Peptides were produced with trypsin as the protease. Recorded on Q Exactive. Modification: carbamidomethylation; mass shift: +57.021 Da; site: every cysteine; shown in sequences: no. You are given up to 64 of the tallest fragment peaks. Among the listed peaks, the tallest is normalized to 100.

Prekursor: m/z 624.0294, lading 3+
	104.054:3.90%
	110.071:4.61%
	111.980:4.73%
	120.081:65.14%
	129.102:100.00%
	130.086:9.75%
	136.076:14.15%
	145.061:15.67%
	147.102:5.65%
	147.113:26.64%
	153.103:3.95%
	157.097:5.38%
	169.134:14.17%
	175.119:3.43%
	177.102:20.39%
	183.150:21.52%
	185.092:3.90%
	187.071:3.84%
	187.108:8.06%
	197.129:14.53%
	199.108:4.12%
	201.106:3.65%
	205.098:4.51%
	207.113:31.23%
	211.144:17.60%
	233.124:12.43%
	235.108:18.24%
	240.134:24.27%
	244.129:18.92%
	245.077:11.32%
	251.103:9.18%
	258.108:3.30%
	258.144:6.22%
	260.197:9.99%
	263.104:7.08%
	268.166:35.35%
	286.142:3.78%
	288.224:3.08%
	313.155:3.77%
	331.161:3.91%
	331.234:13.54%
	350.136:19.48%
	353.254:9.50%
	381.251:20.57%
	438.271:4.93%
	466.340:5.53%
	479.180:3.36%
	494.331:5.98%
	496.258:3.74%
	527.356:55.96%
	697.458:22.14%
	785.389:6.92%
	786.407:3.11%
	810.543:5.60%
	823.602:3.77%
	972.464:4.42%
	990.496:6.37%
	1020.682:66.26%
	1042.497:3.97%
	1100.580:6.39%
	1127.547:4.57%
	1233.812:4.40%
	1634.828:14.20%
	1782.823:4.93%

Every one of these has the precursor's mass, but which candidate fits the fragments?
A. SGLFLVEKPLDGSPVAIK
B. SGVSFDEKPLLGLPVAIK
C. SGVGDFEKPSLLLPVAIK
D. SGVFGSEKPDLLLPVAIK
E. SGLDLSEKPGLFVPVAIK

Option B.

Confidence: almost certain, 99%
Interpreted peaks: imm F 120.081; y1-H2O 129.102; y1-NH3 130.086; b2 145.061; y1 147.113; b3 244.129; y2 260.197; int GLP 268.166; b4-H2O 313.155; b4 331.161; y3 331.234; int SFD 350.136; int PLLG 381.251; int SFDE 479.180; int PLLGL 494.331; y5 527.356; y7 697.458; y8 810.543; y10 1020.682